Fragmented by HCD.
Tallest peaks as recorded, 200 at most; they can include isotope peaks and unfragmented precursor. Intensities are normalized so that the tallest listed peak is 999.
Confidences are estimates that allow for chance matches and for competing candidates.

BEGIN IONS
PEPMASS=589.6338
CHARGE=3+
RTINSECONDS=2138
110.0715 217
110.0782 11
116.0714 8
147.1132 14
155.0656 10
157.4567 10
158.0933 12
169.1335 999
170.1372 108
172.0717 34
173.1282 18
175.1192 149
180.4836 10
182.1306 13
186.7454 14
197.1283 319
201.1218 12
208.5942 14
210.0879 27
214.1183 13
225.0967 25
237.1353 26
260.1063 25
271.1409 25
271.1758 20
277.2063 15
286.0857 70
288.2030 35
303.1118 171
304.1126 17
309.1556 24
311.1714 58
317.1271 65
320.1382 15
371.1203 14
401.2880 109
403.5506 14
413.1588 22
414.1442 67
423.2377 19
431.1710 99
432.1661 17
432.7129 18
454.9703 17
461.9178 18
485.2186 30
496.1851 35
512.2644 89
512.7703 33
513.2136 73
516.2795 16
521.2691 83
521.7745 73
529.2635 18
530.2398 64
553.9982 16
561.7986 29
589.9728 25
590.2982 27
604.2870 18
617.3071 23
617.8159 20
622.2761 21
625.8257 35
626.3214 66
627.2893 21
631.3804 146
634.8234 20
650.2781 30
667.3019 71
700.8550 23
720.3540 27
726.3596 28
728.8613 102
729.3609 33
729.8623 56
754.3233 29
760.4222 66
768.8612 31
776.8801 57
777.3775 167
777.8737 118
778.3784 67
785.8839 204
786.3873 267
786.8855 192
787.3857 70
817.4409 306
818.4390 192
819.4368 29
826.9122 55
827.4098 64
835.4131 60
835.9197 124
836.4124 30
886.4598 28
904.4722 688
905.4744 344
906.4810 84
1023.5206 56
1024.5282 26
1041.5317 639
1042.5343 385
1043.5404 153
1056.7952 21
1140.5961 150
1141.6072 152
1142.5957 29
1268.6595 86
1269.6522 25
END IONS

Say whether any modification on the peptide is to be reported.
No, there is none to report.

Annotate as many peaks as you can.
169.1335 a2 | 904.4722 y8 | 1041.5317 y9 | 1042.5343 y9 13C | 905.4744 y8 13C | 197.1283 b2 | 817.4409 y7 | 786.3873 y14++ 13C | 110.0715 imm. H | 785.8839 y14++ | 818.4390 y7 13C | 786.8855 y14++ 13C2 | 303.1118 internal-NGM | 777.3775 y14-NH3++ | 1043.5404 y9 13C2 | 1141.6072 y10 13C | 1140.5961 y10 | 175.1192 y1 | 631.3804 y5 | 777.8737 y14-NH3++ 13C | 401.2880 y3 | 170.1372 a2 13C | 728.8613 y13++ | 431.1710 internal-NGMQ | 512.2644 y9-H2O++ | 1268.6595 y11 | 906.4810 y8 13C2 | 521.2691 y9++ | 521.7745 y9++ 13C | 787.3857 y14++ 13C3 | 778.3784 y14-NH3++ 13C2 | 626.3214 y11-NH3++ | 760.4222 y6 | 317.1271 internal-GMQ | 827.4098 y15-NH3++ 13C | 835.4131 y15++ | 311.1714 b3 | 776.8801 y14-H2O++ | 729.8623 y13++ 13C2 | 1023.5206 y9-H2O | 826.9122 y15-NH3++ | 288.2030 y2 | 625.8257 y11-H2O++ | 172.0717 internal-NG | 729.3609 y13++ 13C | 512.7703 y9-H2O++ 13C | 561.7986 y10-H2O++ | 819.4368 y7 13C2 | 726.3596 b7 | 886.4598 y8-H2O | 720.3540 y13-NH3++ | 237.1353 internal-VH | 1024.5282 y9-H2O 13C | 260.1063 internal-MQ | 225.0967 internal-HS | 271.1409 internal-VNG | 1269.6522 y11 13C | 627.2893 b6 | 271.1758 y2-NH3 | 304.1126 internal-NGM 13C | 214.1183 internal-VN | 158.0933 y1-NH3

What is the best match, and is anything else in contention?
PVNGMQVHSGETEILR (high)